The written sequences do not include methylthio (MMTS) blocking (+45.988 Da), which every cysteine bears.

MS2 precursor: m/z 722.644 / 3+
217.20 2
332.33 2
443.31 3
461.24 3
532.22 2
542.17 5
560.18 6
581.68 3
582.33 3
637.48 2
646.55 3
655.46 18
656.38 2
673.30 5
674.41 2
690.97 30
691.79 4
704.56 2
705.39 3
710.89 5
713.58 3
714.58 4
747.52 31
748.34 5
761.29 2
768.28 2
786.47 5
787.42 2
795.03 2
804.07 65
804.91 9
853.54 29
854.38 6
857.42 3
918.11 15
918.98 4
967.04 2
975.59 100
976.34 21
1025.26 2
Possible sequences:
* SEDEVILAFHDCDNDLER, almost certain
Molecular formula: C89H136N24O35S2 | Monoisotopic mass: 2164.9041 Da | Explained intensity: 77% | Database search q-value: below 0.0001 | Source protein: UBA domain-containing protein (BEMITA_LOCUS12411, A0A9P0G1C5) | Species: Bemisia tabaci | Order not fixed by the main ion series: S1-E2, F9-H10, D11-R18
Fragment annotation: 1025.26 is y8, 690.97 is y11(2+), 747.52 is y12(2+), 804.07 is y13(2+), 853.54 is y14(2+), 918.11 is y15(2+), 975.59 is y16(2+), 217.20 is b2, 332.33 is b3, 461.24 is b4, 560.18 is b5, 673.30 is b6, 786.47 is b7, 857.42 is b8, 443.31 is b4-H2O, 655.46 is y10(2+) or b6-H2O, 674.41 is b6 M+1, 787.42 is b7 M+1

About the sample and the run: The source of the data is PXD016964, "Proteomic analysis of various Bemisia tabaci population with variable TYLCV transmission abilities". The sample was taken from Bemisia tabaci. Recorded for this sample: material: whole adult insects; medium: cotton seedlings. Peptides were produced with trypsin as the protease. Note that the instrument was LTQ Orbitrap Velos. The fragment scans are low resolution (about ±0.5 m/z).